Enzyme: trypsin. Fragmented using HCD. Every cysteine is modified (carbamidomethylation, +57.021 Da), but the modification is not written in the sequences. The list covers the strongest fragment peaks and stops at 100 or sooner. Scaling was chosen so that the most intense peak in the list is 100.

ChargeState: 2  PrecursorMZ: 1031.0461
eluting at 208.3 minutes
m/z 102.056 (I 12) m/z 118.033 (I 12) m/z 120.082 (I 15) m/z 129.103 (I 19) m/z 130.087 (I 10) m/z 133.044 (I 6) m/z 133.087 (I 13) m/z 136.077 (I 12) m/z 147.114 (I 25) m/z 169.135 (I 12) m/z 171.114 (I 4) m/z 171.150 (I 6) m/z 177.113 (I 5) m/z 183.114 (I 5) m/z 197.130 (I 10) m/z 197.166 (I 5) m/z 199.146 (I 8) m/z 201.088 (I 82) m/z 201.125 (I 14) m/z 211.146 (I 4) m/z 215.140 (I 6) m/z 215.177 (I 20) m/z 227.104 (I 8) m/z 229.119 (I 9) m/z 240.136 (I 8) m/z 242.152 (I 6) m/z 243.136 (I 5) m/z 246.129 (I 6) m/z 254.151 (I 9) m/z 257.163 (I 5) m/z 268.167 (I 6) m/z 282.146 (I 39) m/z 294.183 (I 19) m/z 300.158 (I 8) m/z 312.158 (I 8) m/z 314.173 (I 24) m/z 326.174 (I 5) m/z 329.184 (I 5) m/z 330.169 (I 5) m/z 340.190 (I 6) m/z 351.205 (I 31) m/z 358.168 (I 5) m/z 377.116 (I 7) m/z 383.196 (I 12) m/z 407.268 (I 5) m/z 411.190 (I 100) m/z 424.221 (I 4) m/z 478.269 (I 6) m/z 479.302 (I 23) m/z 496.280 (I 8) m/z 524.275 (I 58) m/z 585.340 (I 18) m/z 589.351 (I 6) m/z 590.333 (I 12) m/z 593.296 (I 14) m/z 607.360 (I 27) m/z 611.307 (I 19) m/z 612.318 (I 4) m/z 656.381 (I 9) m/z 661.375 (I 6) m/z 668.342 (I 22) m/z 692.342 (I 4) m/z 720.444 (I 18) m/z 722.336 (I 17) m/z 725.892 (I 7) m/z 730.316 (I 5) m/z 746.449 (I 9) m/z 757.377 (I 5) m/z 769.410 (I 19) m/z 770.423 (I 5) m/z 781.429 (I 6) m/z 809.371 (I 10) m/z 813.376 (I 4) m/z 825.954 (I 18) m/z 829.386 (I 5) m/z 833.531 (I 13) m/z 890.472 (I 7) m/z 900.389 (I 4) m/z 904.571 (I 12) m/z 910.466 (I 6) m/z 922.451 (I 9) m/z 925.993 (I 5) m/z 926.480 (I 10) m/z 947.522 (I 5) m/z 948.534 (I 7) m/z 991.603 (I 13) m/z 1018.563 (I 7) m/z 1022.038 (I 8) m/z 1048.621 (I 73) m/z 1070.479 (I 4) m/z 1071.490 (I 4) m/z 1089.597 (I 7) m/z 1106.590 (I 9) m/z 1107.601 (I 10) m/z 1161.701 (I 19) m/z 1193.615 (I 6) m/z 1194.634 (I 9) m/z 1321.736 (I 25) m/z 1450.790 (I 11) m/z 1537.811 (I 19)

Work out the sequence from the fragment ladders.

Precursor (2+) at m/z 1031.0461: neutral mass 2060.078 Da.

Stepping through the y ions from the C-terminus, beginning from water plus a proton (19.018):
y1 147.114: +128.096 = K
y2 294.183: +147.069 = F
y3 351.205: +57.022 = G
y4 479.302: +128.097 = K
y5 607.360: +128.058 = Q
y6 720.444: +113.084 = L/I
y7 833.531: +113.087 = L/I
y8 904.571: +71.040 = A
y9 991.603: +87.032 = S
y10 1048.621: +57.018 = G
y11 1161.701: +113.080 = L/I
y12 1321.736: +160.035 = C(+57.02)
y13 1450.790: +129.054 = E
y14 1537.811: +87.021 = S
From the end of the y ladder to the whole peptide (MH+): 523.27 = an open gap

Take a proton (1.007) as the start and read the b series from the N-terminus:
b? 282.146: +281.139 = an open gap
b? 411.190: +129.044 = E
b? 524.275: +113.085 = L/I
b? 611.307: +87.032 = S
b? 900.389: +289.082 = a gap, perhaps C(+57.02) + E
b? 1070.479: +170.090 = a gap, perhaps A + V, or G + L/I

What the steps support is <281.139>ELSECLGSALLQKGFK; they leave the rest open. Read L as L or I.

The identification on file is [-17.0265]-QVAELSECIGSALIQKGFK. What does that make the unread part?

Gap 281.139 -> [-17.0265]-QVA (281.138)
The whole peptide comes to 2060.061 Da, against 2060.078 measured.

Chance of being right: 99%
Peak assignments: 102.056 immonium E, 120.082 immonium F, 129.103 y1-18, 130.087 y1-17, 133.044 immonium C(cam), 147.114 y1, 171.114 int VA, 183.114 a2, 201.088 int AE, 201.125 int LS, 215.140 int EL-28, 242.152 int IQ, 243.136 int EL, 254.151 a3, 257.163 int QK, 282.146 b3, 294.183 y2, 300.158 int VAE, 312.158 int ELS-18, 314.173 int AEL, 329.184 int IGSA, 330.169 int ELS, 351.205 y3, 377.116 int SEC, 383.196 a4, 411.190 b4, 479.302 y4, 496.280 a5, 524.275 b5, 590.333 y5-17, 593.296 b6-18, 607.360 y5, 611.307 b6, 661.375 y12^2, 720.444 y6, 722.336 b7-18, 725.892 y13^2, 769.410 y14^2, 825.954 y15^2, 833.531 y7, 890.472 y16^2, 900.389 b8, 904.571 y8, 925.993 y17^2, 991.603 y9, 1022.038 precursor-18^2, 1048.621 y10, 1070.479 b10, 1071.490 b10+i, 1161.701 y11, 1321.736 y12, 1450.790 y13, 1537.811 y14